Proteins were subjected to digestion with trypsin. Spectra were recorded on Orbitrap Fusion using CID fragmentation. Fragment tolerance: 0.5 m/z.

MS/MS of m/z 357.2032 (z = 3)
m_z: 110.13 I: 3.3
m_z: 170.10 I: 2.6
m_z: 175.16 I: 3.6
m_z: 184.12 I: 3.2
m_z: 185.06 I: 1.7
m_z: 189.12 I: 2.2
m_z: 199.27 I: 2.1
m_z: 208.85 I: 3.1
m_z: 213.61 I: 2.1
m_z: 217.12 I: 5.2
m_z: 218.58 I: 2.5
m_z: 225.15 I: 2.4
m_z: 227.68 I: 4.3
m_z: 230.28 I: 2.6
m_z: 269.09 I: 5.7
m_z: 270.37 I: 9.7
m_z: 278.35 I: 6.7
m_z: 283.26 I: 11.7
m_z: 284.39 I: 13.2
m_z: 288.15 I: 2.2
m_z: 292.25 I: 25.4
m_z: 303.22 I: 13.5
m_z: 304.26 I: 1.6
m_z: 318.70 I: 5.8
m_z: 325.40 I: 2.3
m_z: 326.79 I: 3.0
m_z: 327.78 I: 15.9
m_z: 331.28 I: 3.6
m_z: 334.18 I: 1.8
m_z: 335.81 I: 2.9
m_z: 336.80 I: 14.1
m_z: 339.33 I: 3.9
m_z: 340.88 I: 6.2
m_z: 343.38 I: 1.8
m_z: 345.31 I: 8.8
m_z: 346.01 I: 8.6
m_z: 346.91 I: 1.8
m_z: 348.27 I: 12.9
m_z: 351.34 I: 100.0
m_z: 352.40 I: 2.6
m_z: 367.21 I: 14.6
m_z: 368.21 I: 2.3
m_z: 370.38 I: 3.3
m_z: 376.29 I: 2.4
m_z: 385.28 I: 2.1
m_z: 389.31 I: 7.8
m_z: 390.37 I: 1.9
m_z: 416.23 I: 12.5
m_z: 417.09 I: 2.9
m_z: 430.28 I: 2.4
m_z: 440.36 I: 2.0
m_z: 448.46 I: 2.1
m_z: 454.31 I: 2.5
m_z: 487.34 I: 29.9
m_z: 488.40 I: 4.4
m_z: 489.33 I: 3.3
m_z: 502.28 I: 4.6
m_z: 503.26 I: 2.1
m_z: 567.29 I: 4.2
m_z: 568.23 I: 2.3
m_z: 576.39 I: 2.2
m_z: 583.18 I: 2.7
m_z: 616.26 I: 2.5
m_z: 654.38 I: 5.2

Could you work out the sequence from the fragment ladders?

The precursor appears at m/z 357.2032 with charge 3+; its neutral mass is 1068.588 Da.

y ladder as read from the C-terminus, with water plus a proton (19.018) as the base:
y1 175.16: +156.14 = R
y2 303.22: +128.06 = Q
y3 416.23: +113.01 = L/I
y4 487.34: +71.11 = A
Beyond the last y ion, up to the whole peptide (MH+): 582.26 = a gap (residues unknown)

b ladder (N-terminus first), start = proton (1.007):
b1 367.21: +366.20 = H with the terminal +229.16
b2 454.31: +87.10 = S
b4 654.38: +200.07 = perhaps A + E, or L/I + S, or T + V (order unknown)
End of the b ladder to MH+ - H2O: 397.20 = a gap (residues unknown)

Between the cleavages of b 454.31 and y 487.34, by the precursor mass: 128.95 = E

Match = [TMT6plex]-HSEAIQR, mass (calc.) = 1068.588 Da. Telling L from I takes more than these masses.

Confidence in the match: 99%
Ions assigned: [(175.16, "y1"), (303.22, "y2"), (416.23, "y3"), (487.34, "y4"), (367.21, "b1"), (454.31, "b2"), (292.25, "b3(2+)"), (654.38, "b4"), (327.78, "b4(2+)"), (351.34, "parent-H2O(3+)"), (110.13, "imm H"), (368.21, "b1+i"), (417.09, "y3+i"), (488.40, "y4+i")]